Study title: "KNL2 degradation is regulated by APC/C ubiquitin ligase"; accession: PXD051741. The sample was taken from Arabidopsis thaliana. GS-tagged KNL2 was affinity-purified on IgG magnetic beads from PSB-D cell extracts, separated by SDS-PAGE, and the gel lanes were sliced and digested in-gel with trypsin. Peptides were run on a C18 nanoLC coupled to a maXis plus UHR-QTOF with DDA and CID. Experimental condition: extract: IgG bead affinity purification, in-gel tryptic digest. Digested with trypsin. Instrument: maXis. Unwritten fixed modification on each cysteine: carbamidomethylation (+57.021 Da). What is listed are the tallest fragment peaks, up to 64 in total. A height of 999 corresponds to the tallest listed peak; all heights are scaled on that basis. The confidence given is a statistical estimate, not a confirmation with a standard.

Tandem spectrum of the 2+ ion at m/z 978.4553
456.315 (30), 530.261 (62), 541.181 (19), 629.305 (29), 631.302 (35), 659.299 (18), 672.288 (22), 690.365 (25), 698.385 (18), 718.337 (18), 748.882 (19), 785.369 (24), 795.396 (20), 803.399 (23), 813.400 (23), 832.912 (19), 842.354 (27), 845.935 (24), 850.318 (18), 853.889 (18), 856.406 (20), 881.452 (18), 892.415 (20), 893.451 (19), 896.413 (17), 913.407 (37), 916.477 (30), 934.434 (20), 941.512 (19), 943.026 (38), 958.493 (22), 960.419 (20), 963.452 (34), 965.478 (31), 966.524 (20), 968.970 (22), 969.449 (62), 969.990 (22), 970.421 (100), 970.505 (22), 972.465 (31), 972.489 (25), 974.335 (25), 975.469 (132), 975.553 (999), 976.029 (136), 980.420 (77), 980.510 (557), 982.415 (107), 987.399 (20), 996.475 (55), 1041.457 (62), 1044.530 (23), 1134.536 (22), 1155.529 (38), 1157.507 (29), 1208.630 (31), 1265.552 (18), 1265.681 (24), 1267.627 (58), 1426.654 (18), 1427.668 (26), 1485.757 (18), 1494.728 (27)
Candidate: EAEMGTELVDHLTPEER
ID confidence: 0.90
Competing matches: n/a
Molecular formula: C81H130N22O32S
Share of listed intensity explained: 9%
Bond coverage: 5 of 16
Observed mass: 1954.896 Da
Peak assignments:
456.315 30 ?
530.261 62 y4
541.181 19 ?
629.305 29 ?
631.302 35 y5
659.299 18 ?
672.288 22 ?
690.365 25 ?
698.385 18 ?
718.337 18 ?
748.882 19 ?
785.369 24 ?
795.396 20 ?
803.399 23 ?
813.400 23 ?
832.912 19 ?
842.354 27 ?
845.935 24 ?
850.318 18 ?
853.889 18 ?
856.406 20 ?
881.452 18 y7
892.415 20 ?
893.451 19 ?
896.413 17 ?
913.407 37 ?
916.477 30 ?
934.434 20 ?
941.512 19 ?
943.026 38 ?
958.493 22 ?
960.419 20 b9
963.452 34 ?
965.478 31 ?
966.524 20 ?
968.970 22 ?
969.449 62 parent-H2O^2
969.990 22 ?
970.421 100 ?
970.505 22 ?
972.465 31 ?
972.489 25 ?
974.335 25 ?
975.469 132 ?
975.553 999 ?
976.029 136 ?
980.420 77 ?
980.510 557 ?
982.415 107 ?
987.399 20 ?
996.475 55 y8
1041.457 62 ?
1044.530 23 ?
1134.536 22 ?
1155.529 38 ?
1157.507 29 ?
1208.630 31 y10
1265.552 18 ?
1265.681 24 ?
1267.627 58 ?
1426.654 18 b13
1427.668 26 b13+i
1485.757 18 ?
1494.728 27 ?
Likely interfering peptide: SSGEDTIILAGAEYGSGSSR (2+), giving y9 913.407, y10 970.421, y11 1041.457, y13 1267.627